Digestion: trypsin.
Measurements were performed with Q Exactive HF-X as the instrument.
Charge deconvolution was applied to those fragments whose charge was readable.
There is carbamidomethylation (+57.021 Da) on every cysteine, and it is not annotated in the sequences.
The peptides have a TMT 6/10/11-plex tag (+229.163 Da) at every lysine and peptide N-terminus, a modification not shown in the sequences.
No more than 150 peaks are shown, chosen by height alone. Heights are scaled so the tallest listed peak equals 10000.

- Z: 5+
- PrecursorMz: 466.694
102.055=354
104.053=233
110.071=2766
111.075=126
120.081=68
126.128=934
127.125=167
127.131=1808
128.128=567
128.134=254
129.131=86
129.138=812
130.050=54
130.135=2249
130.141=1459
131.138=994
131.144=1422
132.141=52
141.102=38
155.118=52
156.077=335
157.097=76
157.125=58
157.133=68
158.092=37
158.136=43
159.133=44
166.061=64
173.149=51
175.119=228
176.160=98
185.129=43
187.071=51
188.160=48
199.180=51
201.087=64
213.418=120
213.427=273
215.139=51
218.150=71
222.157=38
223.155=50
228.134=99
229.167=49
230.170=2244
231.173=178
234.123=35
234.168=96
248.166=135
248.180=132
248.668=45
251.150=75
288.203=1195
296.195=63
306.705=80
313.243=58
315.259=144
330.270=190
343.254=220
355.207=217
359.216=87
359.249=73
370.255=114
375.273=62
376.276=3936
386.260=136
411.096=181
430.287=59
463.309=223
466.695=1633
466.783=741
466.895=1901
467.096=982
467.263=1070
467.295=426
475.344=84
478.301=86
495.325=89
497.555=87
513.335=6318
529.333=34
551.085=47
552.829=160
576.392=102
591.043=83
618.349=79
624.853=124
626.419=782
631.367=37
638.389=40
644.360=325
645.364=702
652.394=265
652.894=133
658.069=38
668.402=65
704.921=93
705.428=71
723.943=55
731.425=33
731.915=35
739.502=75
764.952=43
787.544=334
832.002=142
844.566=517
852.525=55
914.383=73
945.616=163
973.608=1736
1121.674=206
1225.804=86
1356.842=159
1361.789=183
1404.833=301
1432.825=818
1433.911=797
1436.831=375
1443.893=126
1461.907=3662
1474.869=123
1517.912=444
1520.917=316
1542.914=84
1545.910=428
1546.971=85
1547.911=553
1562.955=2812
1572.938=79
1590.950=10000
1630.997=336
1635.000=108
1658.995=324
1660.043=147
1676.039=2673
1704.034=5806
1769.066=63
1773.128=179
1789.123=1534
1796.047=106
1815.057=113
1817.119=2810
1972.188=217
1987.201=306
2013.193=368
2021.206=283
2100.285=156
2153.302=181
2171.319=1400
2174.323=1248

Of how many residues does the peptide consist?
Residue count: 12.

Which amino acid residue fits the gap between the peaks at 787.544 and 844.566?
With a residue mass of 57.021, glycine (G) matches the gap of 57.022.

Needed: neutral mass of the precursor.
The m/z less the proton mass (1.00728), all multiplied by 5, is 2328.434 Da.

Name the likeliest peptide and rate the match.
LSKGEMKELLHK (99%)

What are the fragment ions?
102.055: imm. E
104.053: imm. M
110.071: imm. H
111.075: imm. H iso1
126.128: tag reporter
127.125: tag reporter
127.131: tag reporter
128.128: tag reporter
128.134: tag reporter
129.131: tag reporter
129.138: tag reporter
130.135: tag reporter
130.141: tag reporter
131.138: tag reporter
131.144: tag reporter
132.141: tag reporter iso1
187.071: int(GE)
223.155: int(LH-CO)
230.170: tag ion
231.173: tag ion iso1
251.150: int(LH)
315.259: a(1)
343.254: b(1)
359.249: y(1)-NH3
370.255: y(4)++
376.276: y(1)
430.287: b(2)
466.695: prec^5
466.895: prec^5 iso1
467.096: prec^5 iso2
467.295: prec^5 iso3
478.301: b(5)-H2O++
495.325: y(2)-H2O
513.335: y(2)
552.829: b(6)++
618.349: int(EMK)
626.419: y(3)
739.502: y(4)
787.544: b(3)
844.566: b(4)
852.525: b(9)++
945.616: a(5)
973.608: b(5)
1225.804: y(6)
1356.842: y(7)
1433.911: a(7)
1443.893: b(7)-H2O
1461.907: b(7)
1542.914: y(9)
1562.955: a(8)
1572.938: b(8)-H2O
1590.950: b(8)
1676.039: a(9)
1704.034: b(9)
1789.123: a(10)
1817.119: b(10)
1987.201: y(11)

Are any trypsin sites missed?
The count is 2, after K3 and K7.